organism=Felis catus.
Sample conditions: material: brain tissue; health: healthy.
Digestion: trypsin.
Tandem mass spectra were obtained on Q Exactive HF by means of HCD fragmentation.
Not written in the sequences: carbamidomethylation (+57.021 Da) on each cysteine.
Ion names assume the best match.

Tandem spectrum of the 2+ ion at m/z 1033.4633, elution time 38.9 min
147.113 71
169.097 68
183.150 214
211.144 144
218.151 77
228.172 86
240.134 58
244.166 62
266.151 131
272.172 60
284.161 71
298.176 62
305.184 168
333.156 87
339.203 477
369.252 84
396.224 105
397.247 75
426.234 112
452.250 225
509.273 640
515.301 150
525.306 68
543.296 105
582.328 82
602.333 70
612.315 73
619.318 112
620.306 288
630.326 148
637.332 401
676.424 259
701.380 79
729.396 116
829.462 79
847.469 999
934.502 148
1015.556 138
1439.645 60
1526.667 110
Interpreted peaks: 272.172 y2+ +PR, 676.424 y6+, 1439.645 y13+, 1526.667 y14+ +S
Assignment: GDQPAASSDSDDDEPPPLPR [60%]
Precursor neutral mass: 2064.912 Da